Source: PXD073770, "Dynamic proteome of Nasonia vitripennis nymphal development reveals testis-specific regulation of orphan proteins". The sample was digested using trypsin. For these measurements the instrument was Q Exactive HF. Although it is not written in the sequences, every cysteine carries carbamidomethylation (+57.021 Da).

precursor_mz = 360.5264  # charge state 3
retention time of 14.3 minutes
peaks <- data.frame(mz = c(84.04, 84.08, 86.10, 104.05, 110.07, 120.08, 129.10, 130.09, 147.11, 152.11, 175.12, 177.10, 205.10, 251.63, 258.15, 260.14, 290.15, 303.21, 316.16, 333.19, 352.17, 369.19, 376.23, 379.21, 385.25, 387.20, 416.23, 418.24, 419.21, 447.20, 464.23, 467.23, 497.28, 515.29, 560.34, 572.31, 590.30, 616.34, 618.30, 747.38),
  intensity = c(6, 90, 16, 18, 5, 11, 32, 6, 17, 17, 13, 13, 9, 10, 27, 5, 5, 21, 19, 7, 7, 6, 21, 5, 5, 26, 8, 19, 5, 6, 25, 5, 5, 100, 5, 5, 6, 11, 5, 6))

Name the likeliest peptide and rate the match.
- KGFMTPDRK: 99%

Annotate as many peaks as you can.
m/z 147.11: y(1)
m/z 303.21: y(2)
m/z 152.11: y(2)++
m/z 418.24: y(3)
m/z 515.29: y(4)
m/z 258.15: y(4)++
m/z 616.34: y(5)
m/z 747.38: y(6)
m/z 333.19: b(3)
m/z 464.23: b(4)
m/z 467.23: b(8)++
m/z 129.10: y(1)-H2O
m/z 130.09: y(1)-NH3
m/z 497.28: y(4)-H2O
m/z 316.16: b(3)-NH3
m/z 447.20: b(4)-NH3
m/z 177.10: int(GF-CO)
m/z 205.10: int(GF)
m/z 369.19: int(PDR)
m/z 84.08: imm K-NH3
m/z 104.05: imm M
m/z 120.08: imm F